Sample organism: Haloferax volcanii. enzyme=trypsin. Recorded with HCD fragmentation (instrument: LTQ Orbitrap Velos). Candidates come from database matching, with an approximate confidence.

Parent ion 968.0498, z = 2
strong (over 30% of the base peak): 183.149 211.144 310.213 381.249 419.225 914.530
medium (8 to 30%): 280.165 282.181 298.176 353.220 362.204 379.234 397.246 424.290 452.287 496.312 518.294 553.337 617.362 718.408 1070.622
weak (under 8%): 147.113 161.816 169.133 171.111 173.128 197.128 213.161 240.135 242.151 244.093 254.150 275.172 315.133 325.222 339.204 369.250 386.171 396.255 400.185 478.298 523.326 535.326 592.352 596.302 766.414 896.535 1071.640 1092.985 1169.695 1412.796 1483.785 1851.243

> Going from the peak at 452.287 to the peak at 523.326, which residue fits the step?
Observed difference: 71.039. Matching residue: alanine (A). Residue mass: 71.037.

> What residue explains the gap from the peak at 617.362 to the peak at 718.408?
Subtraction gives 101.046, which matches the residue mass of threonine (T) (101.048).

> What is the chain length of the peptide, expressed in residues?
21 amino acid residues.

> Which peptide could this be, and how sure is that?
PLVAAANEVGVPVTVVGSGAK (confident)

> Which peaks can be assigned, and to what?
147.113 [y1]; 169.133 [VP-CO internal]; 183.149 [a2]; 197.128 [VP internal]; 211.144 [b2]; 213.161 [LV internal]; 242.151 [VAA internal]; 244.093 [NE internal]; 254.150 [GVP internal]; 275.172 [y3]; 280.165 [PVT-H2O internal]; 298.176 [PVT internal]; 310.213 [b3]; 315.133 [ANE internal]; 353.220 [VGVP internal]; 362.204 [y4]; 381.249 [b4]; 386.171 [AANE internal]; 397.246 [VPVT internal]; 400.185 [NEVG internal]; 419.225 [y5]; 424.290 [a5]; 452.287 [b5]; 496.312 [PVTVV internal]; 518.294 [y6]; 523.326 [b6]; 553.337 [PVTVVG internal]; 617.362 [y7]; 718.408 [y8]; 766.414 [b8]; 914.530 [y10]; 1070.622 [y12]; 1169.695 [y13]

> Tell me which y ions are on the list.
y1, y3, y4, y5, y6, y7, y8, y10, y12 and y13.